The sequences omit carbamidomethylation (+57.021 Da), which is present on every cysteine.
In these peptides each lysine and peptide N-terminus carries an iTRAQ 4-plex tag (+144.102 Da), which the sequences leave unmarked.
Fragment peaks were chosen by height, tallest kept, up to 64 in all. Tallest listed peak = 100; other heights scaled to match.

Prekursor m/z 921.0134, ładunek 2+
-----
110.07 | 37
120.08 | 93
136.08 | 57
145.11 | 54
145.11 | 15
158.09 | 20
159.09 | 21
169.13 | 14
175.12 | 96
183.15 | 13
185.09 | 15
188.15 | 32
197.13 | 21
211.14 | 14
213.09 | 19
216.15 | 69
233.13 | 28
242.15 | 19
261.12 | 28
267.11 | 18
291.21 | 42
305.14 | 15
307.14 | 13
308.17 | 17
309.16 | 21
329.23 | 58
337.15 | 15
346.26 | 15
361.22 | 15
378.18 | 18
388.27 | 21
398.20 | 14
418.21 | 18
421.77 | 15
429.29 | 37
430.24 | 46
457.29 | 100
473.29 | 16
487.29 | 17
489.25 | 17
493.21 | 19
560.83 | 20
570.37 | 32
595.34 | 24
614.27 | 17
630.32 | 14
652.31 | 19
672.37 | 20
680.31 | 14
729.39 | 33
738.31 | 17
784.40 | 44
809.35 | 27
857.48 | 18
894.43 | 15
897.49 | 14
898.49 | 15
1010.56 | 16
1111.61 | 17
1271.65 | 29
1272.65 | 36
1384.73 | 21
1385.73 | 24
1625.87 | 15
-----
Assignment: ALQLCTLLPYYSVR
Assignment confidence: near certain
Chemical formula: C82[13C]3H137N20[15N]O22S | Bonds covered: 10 of 13 | Neutral mass: 1840.012 Da | Order not fixed by the main ion series: P9-Y11, S12-V13
Fragment matches: y1 at 175.12, y3 at 361.22, y6 at 784.40, y7 at 897.49, y8 at 1010.56, y9 at 1111.61, y10 at 1271.65, y11 at 1384.73, y13 at 1625.87, b1 at 216.15, b2 at 329.23, b3 at 457.29, b4 at 570.37, y1-NH3 at 158.09, a1 at 188.15, a3 at 429.29, internal LLPY at 487.29, immonium Y at 136.08, cleaved tag at 145.11, y7 iso1 at 898.49, y10 iso1 at 1272.65, y11 iso1 at 1385.73

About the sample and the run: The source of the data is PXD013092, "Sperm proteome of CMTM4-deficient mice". The sample originates from Mus musculus. Sample details: material: sperm; itraq mix: Cmtm4 knockout and wild type. Digestion enzyme: trypsin. Spectrometer: Q Exactive.